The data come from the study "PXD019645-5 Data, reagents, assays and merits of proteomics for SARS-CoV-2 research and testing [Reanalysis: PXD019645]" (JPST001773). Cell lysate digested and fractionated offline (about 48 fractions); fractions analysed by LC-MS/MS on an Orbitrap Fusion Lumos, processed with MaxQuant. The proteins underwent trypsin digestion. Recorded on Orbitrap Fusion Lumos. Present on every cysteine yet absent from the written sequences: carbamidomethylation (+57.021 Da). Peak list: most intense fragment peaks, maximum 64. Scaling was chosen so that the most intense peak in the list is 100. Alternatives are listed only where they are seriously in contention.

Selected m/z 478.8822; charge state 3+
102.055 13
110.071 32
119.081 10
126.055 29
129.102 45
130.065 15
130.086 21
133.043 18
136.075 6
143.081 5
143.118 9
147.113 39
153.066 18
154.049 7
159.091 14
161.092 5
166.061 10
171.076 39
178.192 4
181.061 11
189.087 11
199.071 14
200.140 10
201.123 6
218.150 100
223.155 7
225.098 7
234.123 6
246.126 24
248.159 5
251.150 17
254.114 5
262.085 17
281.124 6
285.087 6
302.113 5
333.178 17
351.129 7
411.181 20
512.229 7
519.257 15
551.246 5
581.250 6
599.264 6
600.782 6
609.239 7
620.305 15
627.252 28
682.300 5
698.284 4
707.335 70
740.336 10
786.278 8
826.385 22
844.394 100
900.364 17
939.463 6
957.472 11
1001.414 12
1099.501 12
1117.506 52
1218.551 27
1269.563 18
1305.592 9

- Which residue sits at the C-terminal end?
  Lysine (K)

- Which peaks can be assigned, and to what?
  102.055: a1+, 110.071: imm H, 129.102: y1-H2O+, 130.086: y1-NH3+, 133.043: imm C(cam), 147.113: y1+, 159.091: imm W, 189.087: a2+, 199.071: b2-H2O+, 200.140: y2-H2O+, 201.123: y2-NH3+, 218.150: y2+, 223.155: internal-IH-CO, 225.098: internal-HS, 251.150: internal-IH, 262.085: internal-TC, 302.113: internal-WD, 333.178: y3+, 411.181: internal-CIH, 512.229: internal-TCIH, 519.257: y4+, 600.782: y10-H2O++, 609.239: b10++, 620.305: y5+, 707.335: y6+, 826.385: y7-H2O+, 844.394: y7+, 939.463: y8-H2O+, 957.472: y8+, 1099.501: y9-H2O+, 1117.506: y9+, 1218.551: y10+, 1305.592: y11+

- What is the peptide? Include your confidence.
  {"ESTCIHSTWDAK": "secure"}

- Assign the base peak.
  For m/z 218.150, the assignment is y2+: the last 2 residues (AK), charge 1+.